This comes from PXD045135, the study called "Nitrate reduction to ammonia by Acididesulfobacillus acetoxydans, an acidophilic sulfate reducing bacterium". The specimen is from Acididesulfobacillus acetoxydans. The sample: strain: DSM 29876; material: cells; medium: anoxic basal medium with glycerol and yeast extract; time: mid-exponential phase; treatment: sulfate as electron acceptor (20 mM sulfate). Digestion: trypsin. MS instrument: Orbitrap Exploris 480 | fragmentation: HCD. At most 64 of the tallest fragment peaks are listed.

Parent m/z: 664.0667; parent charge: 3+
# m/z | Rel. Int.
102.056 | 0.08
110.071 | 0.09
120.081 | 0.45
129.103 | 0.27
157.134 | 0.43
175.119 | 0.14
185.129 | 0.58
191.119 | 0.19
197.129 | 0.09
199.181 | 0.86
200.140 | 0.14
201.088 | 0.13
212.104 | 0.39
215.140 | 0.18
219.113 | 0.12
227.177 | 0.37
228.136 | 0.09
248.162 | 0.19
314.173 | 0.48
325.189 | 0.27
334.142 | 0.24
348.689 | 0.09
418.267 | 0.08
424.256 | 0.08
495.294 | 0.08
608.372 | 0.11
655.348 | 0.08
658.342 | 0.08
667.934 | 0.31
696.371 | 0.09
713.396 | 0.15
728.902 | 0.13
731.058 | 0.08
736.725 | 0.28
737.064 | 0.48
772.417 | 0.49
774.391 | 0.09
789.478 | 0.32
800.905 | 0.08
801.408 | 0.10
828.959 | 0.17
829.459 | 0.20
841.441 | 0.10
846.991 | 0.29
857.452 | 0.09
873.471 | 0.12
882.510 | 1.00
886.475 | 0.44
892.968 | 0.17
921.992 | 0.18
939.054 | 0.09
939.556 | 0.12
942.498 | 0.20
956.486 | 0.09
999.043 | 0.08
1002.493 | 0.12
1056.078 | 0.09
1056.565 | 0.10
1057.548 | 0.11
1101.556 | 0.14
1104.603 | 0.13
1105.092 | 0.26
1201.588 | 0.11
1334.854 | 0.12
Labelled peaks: 248.162 (y2) | 418.267 (y4) | 1334.854 (y13) | 667.934 (y13++) | 789.478 (y16++) | 846.991 (y17++) | 882.510 (y18++) | 939.054 (y19++) | 227.177 (b2) | 129.103 (y1-H2O) | 199.181 (a2) | 102.056 (imm(E)) | 939.556 (y19++ iso1)
Matches:
* IIADGGEPAVARPVLLGITK [very likely, 90%]
Modifications: none
Bond coverage: 7 of 19
Protein: DNA-directed RNA polymerase subunit beta' (rpoC, A0A8S0WLQ8)
Taxon: Acididesulfobacillus acetoxydans
Precursor neutral mass: 1989.178 Da